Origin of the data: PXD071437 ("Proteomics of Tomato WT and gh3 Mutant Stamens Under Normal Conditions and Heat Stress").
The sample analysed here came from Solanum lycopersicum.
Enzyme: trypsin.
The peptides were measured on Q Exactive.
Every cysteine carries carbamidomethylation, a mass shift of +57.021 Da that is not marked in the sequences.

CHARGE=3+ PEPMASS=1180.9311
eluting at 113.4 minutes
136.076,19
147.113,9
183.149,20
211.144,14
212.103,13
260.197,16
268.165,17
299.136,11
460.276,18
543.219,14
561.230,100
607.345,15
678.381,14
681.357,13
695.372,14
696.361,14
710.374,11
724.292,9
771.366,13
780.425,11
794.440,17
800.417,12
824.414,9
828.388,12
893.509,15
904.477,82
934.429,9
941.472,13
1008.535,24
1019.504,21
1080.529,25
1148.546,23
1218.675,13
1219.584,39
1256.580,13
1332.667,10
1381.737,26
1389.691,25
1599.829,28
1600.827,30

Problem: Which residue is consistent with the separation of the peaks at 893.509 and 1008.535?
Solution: Subtraction gives 115.026, which matches the residue mass of aspartate (D) (115.027).

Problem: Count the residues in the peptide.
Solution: Its length is 35 residues.

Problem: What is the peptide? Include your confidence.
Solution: IAGGPLGEVVDPLYPGGSFDPLGLAEDPEAFAELK - 99%

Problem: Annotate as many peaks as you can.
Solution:
mz,ion
136.076,Y immonium
147.113,y1
183.149,int. PL-CO
211.144,int. PL
212.103,int. GGP
260.197,y2
268.165,int. GPL
299.136,int. PGGS
460.276,y4
561.230,int. PGGSFD
607.345,y5
678.381,y6
695.372,b8
794.440,b9
800.417,y15 2+
893.509,b10
904.477,y8
1008.535,b11
1019.504,y9
1080.529,y21 2+
1148.546,y10
1218.675,b13
1219.584,y11
1332.667,y12
1381.737,b14
1389.691,y13
1599.829,y15
1600.827,y15 isotope

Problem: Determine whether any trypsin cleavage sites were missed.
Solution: There are none.

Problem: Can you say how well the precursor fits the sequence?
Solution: Error in ppm: +0.1 (calculated m/z 1180.9310).

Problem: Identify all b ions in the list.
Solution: b8, b9, b10, b11, b13 and b14.